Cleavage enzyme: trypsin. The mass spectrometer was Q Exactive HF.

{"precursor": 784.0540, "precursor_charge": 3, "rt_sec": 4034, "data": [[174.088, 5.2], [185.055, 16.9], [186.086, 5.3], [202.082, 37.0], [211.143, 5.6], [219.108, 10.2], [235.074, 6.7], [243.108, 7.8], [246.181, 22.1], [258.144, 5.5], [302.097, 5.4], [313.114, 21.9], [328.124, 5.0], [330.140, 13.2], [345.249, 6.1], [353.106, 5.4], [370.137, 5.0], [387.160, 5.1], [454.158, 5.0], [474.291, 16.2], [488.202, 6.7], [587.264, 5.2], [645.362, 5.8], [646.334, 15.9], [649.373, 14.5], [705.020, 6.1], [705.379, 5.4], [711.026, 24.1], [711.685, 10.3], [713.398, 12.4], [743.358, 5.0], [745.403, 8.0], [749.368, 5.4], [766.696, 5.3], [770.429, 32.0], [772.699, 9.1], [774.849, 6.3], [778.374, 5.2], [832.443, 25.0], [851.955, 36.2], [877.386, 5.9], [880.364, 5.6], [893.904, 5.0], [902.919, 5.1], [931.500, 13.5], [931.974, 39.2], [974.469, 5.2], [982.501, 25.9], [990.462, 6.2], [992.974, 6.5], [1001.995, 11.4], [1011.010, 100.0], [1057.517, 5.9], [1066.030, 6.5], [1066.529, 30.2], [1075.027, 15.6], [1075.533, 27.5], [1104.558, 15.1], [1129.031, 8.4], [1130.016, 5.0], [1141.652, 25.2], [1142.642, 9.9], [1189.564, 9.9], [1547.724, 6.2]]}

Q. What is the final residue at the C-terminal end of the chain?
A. Lysine, i.e. K.

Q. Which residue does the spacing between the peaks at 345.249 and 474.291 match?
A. Taking the difference yields 129.042, in agreement with glutamate (E), residue mass 129.043.

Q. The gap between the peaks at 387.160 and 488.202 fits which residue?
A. Subtraction gives 101.042, which matches the residue mass of threonine (T) (101.048).

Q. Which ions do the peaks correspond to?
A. y(2) 246.181; y(3) 345.249; y(4) 474.291; y(6) 646.334; y(7) 745.403; y(8) 832.443; y(9) 931.500; y(11) 1141.652; y(12)++ 649.373; y(13)++ 713.398; y(14)++ 770.429; y(15)++ 851.955; y(16)++ 931.974; y(17)++ 982.501; y(18)++ 1011.010; y(19)++ 1075.027; b(2) 202.082; b(3) 330.140; b(4) 387.160; b(5) 488.202; y(18)-H2O++ 1001.995; y(19)-H2O++ 1066.030; y(19)-NH3++ 1066.529; b(2)-NH3 185.055; b(3)-NH3 313.114; b(4)-NH3 370.137; a(2) 174.088; precursor-NH3+++ 778.374; internal QG 186.086; internal PI 211.143; internal NQ 243.108; internal GDE 302.097; y(19)++ iso1 1075.533

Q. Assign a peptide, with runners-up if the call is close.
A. SNQGTC(cam)YNQRPIVSVGDEVVK, firm, 99%